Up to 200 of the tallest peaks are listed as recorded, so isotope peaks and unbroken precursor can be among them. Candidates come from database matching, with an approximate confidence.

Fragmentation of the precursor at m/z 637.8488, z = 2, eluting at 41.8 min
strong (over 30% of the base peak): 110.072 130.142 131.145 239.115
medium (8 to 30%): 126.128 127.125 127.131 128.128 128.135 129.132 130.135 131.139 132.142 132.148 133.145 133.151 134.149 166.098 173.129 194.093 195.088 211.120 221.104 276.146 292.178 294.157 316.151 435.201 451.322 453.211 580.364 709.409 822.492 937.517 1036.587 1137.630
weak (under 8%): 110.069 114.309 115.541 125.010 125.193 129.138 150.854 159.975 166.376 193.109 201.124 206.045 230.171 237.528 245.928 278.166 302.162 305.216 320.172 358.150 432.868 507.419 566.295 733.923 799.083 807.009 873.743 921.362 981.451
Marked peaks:
451.322 → y1
580.364 → y2
709.409 → y3
822.492 → y4
937.517 → y5
1036.587 → y6
1137.630 → y7
239.115 → b2
453.211 → b4
566.295 → b5
221.104 → b2-H2O
320.172 → b3-H2O
435.201 → b4-H2O
211.120 → a2
173.129 → internal TV-CO
201.124 → internal TV
316.151 → internal TVD
110.072 → immonium H
305.216 → intact tag
126.128 → tag reporter
127.125 → tag reporter
127.131 → tag reporter
128.128 → tag reporter
128.135 → tag reporter
129.132 → tag reporter
129.138 → tag reporter
130.135 → tag reporter
130.142 → tag reporter
131.139 → tag reporter
131.145 → tag reporter
132.142 → tag reporter
132.148 → tag reporter
133.145 → tag reporter
133.151 → tag reporter
134.149 → tag reporter
Possible peptides: {"HTVDIEEK[+304.2071]": 0.99}
PTMs: a TMTpro tag on K8
Formula: C49[13C]7H92N12[15N]2O19
Calculated mass: 1273.6839 Da
Explained intensity: 76%
Bonds covered: 7 of 7
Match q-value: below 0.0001
Residues whose order the peaks leave open: none

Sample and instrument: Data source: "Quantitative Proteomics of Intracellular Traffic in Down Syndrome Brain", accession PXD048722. Species sampled: Mus musculus. Recorded for this sample: strain: Ts65Dn x B6C3F1 offspring; material: cerebral cortex synaptic fraction; extract: Triton-insoluble synaptic fraction. The enzyme used for digestion was trypsin. Run on Orbitrap Fusion.